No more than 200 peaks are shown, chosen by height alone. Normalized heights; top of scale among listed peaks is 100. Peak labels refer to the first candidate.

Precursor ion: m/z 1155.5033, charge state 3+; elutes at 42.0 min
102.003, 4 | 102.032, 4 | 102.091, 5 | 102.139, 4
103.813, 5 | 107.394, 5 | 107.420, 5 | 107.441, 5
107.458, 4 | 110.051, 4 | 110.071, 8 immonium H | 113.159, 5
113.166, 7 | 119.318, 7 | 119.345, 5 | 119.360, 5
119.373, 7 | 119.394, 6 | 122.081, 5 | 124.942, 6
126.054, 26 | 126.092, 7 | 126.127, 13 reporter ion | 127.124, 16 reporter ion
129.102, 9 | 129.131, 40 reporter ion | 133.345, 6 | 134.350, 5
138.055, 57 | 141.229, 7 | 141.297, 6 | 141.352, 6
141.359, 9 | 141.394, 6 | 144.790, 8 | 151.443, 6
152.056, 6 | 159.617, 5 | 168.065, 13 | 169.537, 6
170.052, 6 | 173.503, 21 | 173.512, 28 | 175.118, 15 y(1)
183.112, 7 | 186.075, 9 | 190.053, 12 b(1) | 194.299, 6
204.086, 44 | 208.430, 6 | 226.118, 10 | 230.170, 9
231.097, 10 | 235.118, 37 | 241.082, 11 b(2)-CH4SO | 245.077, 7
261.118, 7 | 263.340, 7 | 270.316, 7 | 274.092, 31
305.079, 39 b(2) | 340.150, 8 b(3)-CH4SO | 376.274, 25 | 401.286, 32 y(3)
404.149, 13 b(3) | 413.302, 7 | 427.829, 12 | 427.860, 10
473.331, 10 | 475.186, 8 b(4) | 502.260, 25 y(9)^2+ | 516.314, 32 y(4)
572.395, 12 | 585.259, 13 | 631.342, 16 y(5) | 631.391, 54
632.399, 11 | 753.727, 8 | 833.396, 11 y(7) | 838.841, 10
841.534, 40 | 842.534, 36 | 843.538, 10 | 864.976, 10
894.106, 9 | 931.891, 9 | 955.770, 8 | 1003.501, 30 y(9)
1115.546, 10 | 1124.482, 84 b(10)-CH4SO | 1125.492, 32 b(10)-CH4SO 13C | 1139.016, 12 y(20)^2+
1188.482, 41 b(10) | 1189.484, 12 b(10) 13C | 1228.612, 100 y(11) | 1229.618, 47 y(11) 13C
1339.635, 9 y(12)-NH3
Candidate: [+42.0106]-M[+15.9949]DVAESPERDPHSPEDEEQPQGLSDDDILR, 90%
Modified residues: acetylation on the N-terminus and oxidation on M1; Elemental formula: C141H218N40O60S; Bonds covered: 12 of 29; Organism: Homo sapiens; Neutral mass: 3463.488 Da; Stretches of unproven order: E5-D10, P11-Q19, P20-Q21, G22-L23, S24-D25

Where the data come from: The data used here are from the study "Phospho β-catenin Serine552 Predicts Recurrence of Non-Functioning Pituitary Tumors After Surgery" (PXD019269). Taxonomy: Homo sapiens. Experimental condition: material: pituitary tumour tissue; clinical group: non-functioning pituitary tumour; extract: TiO2 phosphopeptide enrichment; tmt channels: non-invasive/non-recurrent (126), invasive (127, 129), recurrent (130); fraction: bRPLC fraction 2. The peptides come from proteins digested with trypsin. MS2 spectra: HCD, acquired on LTQ Orbitrap.